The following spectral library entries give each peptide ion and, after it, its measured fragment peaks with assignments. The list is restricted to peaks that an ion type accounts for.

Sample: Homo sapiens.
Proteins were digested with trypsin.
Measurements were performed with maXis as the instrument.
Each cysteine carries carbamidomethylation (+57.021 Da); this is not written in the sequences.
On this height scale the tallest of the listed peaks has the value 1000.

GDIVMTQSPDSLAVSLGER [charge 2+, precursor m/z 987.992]
(258.145 159) [a3]
(286.142 201) [b3]
(385.208 1000) [b4]
(474.272 216) [y4]
(516.247 379) [b5]
(561.301 895) [y5]
(599.289 323) [b6-H2O]
(617.298 214) [b6]
(660.364 223) [y6]
(745.363 77) [b7]
(832.392 374) [b8]
(845.431 229) [y16^2+]
(931.534 62) [y9]
(1143.597 879) [y11]
(1226.587 68) [b12-H2O]
(1230.643 639) [y12]
(1315.614 90) [b13]
(1358.695 170) [y13]
(1414.695 64) [b14]
(1459.749 221) [y14]
(1572.799 80) [y15-H2O]
(1590.777 115) [y15]
(1689.860 80) [y16]
Probability correct: 99%

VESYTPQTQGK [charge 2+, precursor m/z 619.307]
(461.744 82) [y8^2+]
(496.249 52) [y9-H2O^2+]
(512.250 46) [internal-PQTQG]
(561.305 119) [y5]
(610.805 202) [parent-NH3^2+]
(658.350 1000) [y6]
(741.388 52) [y7-H2O]
(759.395 324) [y7]
(922.478 87) [y8]
(1009.491 905) [y9]
(1120.536 78) [y10-H2O]
Probability correct: 99%

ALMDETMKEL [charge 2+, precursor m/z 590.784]
(389.240 253) [y3]
(520.278 124) [y4]
(643.275 267) [b6-H2O]
(750.366 228) [y6]
(792.330 86) [b7]
(865.385 1000) [y7]
(978.438 229) [y8-H2O]
(996.438 884) [y8]
(1049.461 336) [b9]
Probability correct: 99%